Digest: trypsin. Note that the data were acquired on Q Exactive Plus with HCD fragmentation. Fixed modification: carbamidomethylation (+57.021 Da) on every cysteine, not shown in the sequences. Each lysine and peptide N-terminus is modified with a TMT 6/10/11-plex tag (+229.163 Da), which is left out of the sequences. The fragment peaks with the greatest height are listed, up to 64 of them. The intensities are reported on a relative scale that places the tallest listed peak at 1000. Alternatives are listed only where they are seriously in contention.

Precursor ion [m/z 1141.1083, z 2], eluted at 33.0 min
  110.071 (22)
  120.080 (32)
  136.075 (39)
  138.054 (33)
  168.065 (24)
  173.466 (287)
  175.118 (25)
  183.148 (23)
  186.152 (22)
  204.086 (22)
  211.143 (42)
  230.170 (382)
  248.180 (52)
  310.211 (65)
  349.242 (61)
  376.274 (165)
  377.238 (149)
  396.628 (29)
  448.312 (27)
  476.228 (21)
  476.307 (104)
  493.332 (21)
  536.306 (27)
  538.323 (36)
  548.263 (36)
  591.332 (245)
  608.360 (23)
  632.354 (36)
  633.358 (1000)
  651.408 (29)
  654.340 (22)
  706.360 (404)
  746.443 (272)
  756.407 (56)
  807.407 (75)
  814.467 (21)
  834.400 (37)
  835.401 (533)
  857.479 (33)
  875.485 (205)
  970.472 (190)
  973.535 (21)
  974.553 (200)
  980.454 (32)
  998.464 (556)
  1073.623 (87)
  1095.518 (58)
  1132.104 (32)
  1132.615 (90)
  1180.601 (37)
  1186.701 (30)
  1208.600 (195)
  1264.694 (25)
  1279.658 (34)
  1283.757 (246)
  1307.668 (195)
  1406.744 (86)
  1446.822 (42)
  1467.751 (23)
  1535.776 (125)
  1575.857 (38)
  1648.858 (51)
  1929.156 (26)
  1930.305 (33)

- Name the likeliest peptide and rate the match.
  FVDDEYPLVVELPCK, 0.99

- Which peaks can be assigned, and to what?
  376.274: y1
536.306: y2
633.358: y3
746.443: y4
875.485: y5
974.553: y6
1073.623: y7
1186.701: y8
1283.757: y9
1446.822: y10
1575.857: y11
377.238: b1
476.307: b2
591.332: b3
706.360: b4
835.401: b5
998.464: b6
1095.518: b7
1208.600: b8
1307.668: b9
1406.744: b10
1535.776: b11
1648.858: b12
857.479: y5-H2O
980.454: b6-H2O
349.242: a1
448.312: a2
807.407: a5
970.472: a6
1180.601: a8
1132.104: prec-H2O(2+)
183.148: int PL-CO
211.143: int PL
310.211: int PLV
538.323: int PLVVE
651.408: int PLVVEL
120.080: F immonium
136.075: Y immonium
230.170: whole tag

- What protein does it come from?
  Ring finger-like protein (CTHT_0041320, G0SA81, Chaetomium thermophilum), residues 120 to 134.

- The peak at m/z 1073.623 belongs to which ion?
  The peak at m/z 1073.623 is assigned to y7, which represents the last 7 residues (VVELPCK), charge 1+.

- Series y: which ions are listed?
  y1, y2, y3, y4, y5, y6, y7, y8, y9, y10 and y11.